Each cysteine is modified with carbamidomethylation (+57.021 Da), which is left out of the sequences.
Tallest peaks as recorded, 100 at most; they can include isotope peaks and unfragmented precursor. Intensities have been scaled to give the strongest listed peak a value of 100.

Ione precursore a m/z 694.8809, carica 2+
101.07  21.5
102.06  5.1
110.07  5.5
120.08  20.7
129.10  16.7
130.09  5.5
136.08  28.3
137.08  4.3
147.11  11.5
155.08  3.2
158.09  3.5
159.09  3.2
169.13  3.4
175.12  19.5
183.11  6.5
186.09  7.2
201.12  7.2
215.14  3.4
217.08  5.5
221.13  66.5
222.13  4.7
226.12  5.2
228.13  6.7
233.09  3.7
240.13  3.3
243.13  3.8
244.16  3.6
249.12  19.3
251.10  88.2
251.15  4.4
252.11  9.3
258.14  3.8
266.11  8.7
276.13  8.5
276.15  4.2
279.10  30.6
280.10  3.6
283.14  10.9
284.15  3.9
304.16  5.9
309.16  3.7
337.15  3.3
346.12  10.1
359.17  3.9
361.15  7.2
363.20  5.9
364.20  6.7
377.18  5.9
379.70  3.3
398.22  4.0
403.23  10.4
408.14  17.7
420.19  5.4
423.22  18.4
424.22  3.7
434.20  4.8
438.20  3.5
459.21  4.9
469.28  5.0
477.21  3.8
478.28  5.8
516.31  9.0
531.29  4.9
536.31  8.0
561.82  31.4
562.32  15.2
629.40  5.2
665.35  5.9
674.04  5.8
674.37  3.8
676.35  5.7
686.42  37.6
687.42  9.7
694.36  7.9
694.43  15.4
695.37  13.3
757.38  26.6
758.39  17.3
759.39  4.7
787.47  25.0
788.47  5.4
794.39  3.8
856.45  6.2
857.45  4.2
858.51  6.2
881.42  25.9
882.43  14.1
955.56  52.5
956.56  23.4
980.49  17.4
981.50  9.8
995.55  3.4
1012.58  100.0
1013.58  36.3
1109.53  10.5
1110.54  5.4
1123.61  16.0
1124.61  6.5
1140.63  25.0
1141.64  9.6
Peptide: TFQGPATGIIVER (very strong)
Mods: none
Theoretical neutral mass: 1387.7460 Da
Bonds covered: 10 of 12
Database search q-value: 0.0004
Residues the ladder does not order: T1-F2, P5-A6
Interpreted peaks:
y10: 1012.58
a2: 221.13
y9: 955.56
y6: 686.42
y10 iso1: 1013.58
y11-H2O++: 561.82
y7: 787.47
y11: 1140.63
y9 iso1: 956.56
immonium Q: 101.07
immonium F: 120.08
y1: 175.12
b2: 249.12
y11-NH3: 1123.61
y11-H2O++ iso1: 562.32
y3: 403.23
y6 iso1: 687.42
y11 iso1: 1141.64
y4: 516.31
internal FQ: 276.13
internal QG: 186.09
y11-NH3 iso1: 1124.61
b3: 377.18
y2: 304.16
y9++: 478.28
y7 iso1: 788.47
y5: 629.40
internal GPA: 226.12
immonium E: 102.06
y9-H2O++: 469.28
b4: 434.20
a2 iso1: 222.13
b3-H2O: 359.17
y1-NH3: 158.09
y10-NH3: 995.55
internal GP: 155.08

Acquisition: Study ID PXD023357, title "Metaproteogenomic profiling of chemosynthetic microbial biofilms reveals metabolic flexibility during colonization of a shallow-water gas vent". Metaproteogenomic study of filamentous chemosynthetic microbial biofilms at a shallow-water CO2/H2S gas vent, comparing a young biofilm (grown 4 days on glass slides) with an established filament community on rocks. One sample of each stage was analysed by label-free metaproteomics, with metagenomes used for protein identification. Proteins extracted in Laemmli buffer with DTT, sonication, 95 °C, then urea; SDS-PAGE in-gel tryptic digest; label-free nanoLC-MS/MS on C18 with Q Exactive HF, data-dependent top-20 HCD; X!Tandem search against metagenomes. Sample conditions: organism: microbial mat metagenome (Epsilon- and Gammaproteobacteria); material: filamentous microbial biofilm; setting: shallow-water marine gas vent, about 3 m depth; extract: total protein, Laemmli buffer and urea, in-gel trypsin digest; method: label-free nanoLC-MS/MS, C18, Q Exactive HF, data-dependent acquisition. The digesting enzyme was trypsin.